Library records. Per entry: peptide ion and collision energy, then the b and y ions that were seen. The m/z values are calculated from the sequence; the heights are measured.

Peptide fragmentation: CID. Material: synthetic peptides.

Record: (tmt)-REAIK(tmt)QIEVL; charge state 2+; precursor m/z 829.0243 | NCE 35
386.271 3 b1+
515.314 5 b2+
528.850 3 b5++
571.871 2 y8++
592.879 15 b6++
636.392 6 y9++
649.421 18 b7++
699.435 12 b4+
713.943 100 b8++
763.477 47 b9++
958.613 3 y6+
1056.693 1 b5+
1071.698 1 y7+
1142.735 3 y8+
1271.777 3 y9+

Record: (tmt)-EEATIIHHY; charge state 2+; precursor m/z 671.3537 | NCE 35
319.140 46 y2+
359.213 3 b1+
456.199 17 y3+
488.255 6 b2+
512.287 65 b7++
559.292 14 b3+
569.283 6 y4+
580.817 100 b8++
660.340 7 b4+
682.367 2 y5+
773.424 38 b5+
783.415 2 y6+
854.452 3 y7+
886.508 92 b6+
983.495 2 y8+
1023.567 90 b7+

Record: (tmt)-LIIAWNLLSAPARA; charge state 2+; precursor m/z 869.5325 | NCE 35
317.193 2 y3+
343.254 14 b1+
414.246 5 y4+
456.338 10 b2+
485.283 4 y5+
549.806 1 y10++
569.422 13 b3+
572.315 6 y6+
585.325 3 y11++
640.460 11 b4+
641.867 7 y12++
685.399 12 y7+
698.409 4 y13++
798.483 36 y8+
825.009 100 b13++
826.539 17 b5+
912.526 7 y9+
940.582 5 b6+
1053.666 5 b7+
1098.605 10 y10+
1166.750 5 b8+
1169.643 16 y11+
1253.782 4 b9+
1282.727 12 y12+
1395.811 9 y13+

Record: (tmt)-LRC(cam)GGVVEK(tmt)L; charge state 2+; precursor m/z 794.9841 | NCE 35
343.254 3 b1+
436.752 1 b6++
486.287 2 b7++
489.360 43 y2+
499.355 10 b2+
550.808 11 b8++
618.402 14 y3+
623.861 7 y9++
659.386 3 b3+
716.407 38 b4+
717.471 40 y4+
729.437 100 b9++
773.429 28 b5+
816.539 3 y5+
872.497 7 b6+
873.561 8 y6+
930.582 13 y7+
971.566 11 b7+
1090.613 21 y8+
1100.608 47 b8+
1246.714 4 y9+

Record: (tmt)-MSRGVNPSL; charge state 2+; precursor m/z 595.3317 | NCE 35
219.134 4 y2+
316.187 29 y3+
331.186 4 b4++
361.211 7 b1+
380.720 6 b5++
415.230 8 y8++
430.230 7 y4+
437.742 89 b6++
448.243 4 b2+
486.268 32 b7++
529.784 100 b8++
586.320 19 y6+
604.344 7 b3+
661.365 3 b4+
742.421 5 y7+
760.434 11 b5+
829.453 20 y8+
874.477 37 b6+
1058.561 4 b8+

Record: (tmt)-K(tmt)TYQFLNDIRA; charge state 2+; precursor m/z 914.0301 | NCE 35
359.240 45 y3+
474.267 2 y4+
563.837 8 b5++
570.296 1 y9++
587.428 12 b1+
588.310 4 y5+
620.379 5 b6++
677.400 6 b7++
688.476 4 b2+
701.394 6 y6+
734.914 39 b8++
791.456 7 b9++
848.462 12 y7+
851.539 7 b3+
869.506 56 b10++
976.521 5 y8+
979.598 9 b4+
1126.666 7 b5+
1139.584 6 y9+
1239.750 7 b6+
1240.632 14 y10+
1353.793 5 b7+
1468.820 100 b8+
1581.904 3 b9+

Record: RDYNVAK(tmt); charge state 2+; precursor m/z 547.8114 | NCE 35
272.135 42 b2+
324.659 1 b5++
330.716 2 y4++
360.177 3 b6++
376.276 74 y1+
412.247 3 y5++
435.199 12 b3+
447.313 68 y2+
469.761 19 y6++
648.310 11 b5+
660.424 23 y4+
719.347 23 b6+
823.488 70 y5+
938.514 100 y6+

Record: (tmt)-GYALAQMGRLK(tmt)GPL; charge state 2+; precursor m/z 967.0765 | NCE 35
287.192 5 b1+
450.255 31 b2+
485.324 1 y7++
521.292 57 b3+
550.844 1 y8++
589.321 8 b9++
614.873 3 y9++
634.376 53 b4+
643.434 27 y4+
645.863 4 b10++
650.392 8 y10++
705.413 40 b5+
706.934 13 y11++
742.453 8 y12++
756.518 25 y5+
823.984 100 y13++
833.472 63 b6+
853.003 55 b12++
901.529 57 b13++
912.619 9 y6+
969.641 5 y7+
1021.534 9 b8+
1100.681 33 y8+
1177.635 21 b9+
1228.740 31 y9+
1290.719 16 b10+
1299.777 59 y10+
1412.861 25 y11+
1483.898 20 y12+
1646.961 9 y13+
1647.977 5 b11+
1704.998 12 b12+

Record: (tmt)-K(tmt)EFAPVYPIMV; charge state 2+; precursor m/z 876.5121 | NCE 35
459.264 14 y4+
516.318 3 b5++
565.852 21 b6++
587.428 2 b1+
622.327 8 y5+
647.384 71 b7++
695.910 24 b8++
716.471 3 b2+
752.452 100 b9++
817.973 52 b10++
818.448 30 y7+
863.539 2 b3+
934.576 18 b4+
1130.697 17 b6+
1293.761 46 b7+
1503.898 1 b9+

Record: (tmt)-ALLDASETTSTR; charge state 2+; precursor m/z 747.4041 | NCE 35
276.167 1 y2+
301.207 18 b1+
363.199 2 y3+
414.291 24 b2+
464.246 2 y4+
527.375 18 b3+
565.294 26 y5+
642.402 100 b4+
694.337 4 y6+
713.440 11 b5+
781.369 9 y7+
800.472 7 b6+
852.406 96 y8+
929.514 22 b7+
967.433 26 y9+
1030.562 7 b8+
1080.517 25 y10+
1131.609 4 b9+
1193.601 20 y11+
1218.641 2 b10+
1319.689 2 b11+

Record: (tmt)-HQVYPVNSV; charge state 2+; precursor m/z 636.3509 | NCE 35
319.161 6 y3+
367.229 2 b1+
379.213 5 b4++
427.740 6 b5++
477.274 12 b6++
495.288 4 b2+
515.282 61 y5+
534.295 39 b7++
577.811 47 b8++
594.356 25 b3+
678.346 18 y6+
757.419 100 b4+
777.414 1 y7+
953.541 27 b6+
1067.583 2 b7+

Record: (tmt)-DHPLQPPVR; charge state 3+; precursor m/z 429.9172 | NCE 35
175.119 8 y1+
234.650 8 y4++
241.632 4 b2++
274.187 1 y2+
290.158 25 b3++
298.679 3 y5++
345.197 28 b1+
346.700 49 b4++
355.221 5 y6++
371.240 9 y3+
403.748 99 y7++
410.729 75 b5++
459.256 2 b6++
468.293 100 y4+
472.277 22 y8++
482.256 97 b2+
507.782 1 b7++
557.316 6 b8++
579.309 6 b3+
596.352 76 y5+
692.393 13 b4+
709.436 4 y6+
806.488 2 y7+
820.451 6 b5+

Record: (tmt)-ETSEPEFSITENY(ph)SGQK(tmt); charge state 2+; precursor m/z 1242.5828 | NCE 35
359.213 6 b1+
376.276 9 y1+
460.260 13 b2+
504.334 5 y2+
547.292 16 b3+
561.356 13 y3+
648.388 38 y4+
676.335 100 b4+
773.388 5 b5+
856.393 2 y12++
891.417 14 y5+
902.430 38 b6+
904.919 3 y13++
969.440 2 y14++
1005.460 38 y6+
1012.956 2 y15++
1049.499 35 b7+
1063.480 2 y16++
1134.503 3 y7+
1136.531 26 b8+
1249.615 9 b9+
1348.635 14 y9+
1350.663 15 b10+
1435.667 39 y10+
1479.705 19 b11+
1582.735 24 y11+
1593.748 10 b12+
1711.778 14 y12+
1808.831 83 y13+
1836.778 4 b13+
1923.810 2 b14+
1937.873 1 y14+
1980.831 2 b15+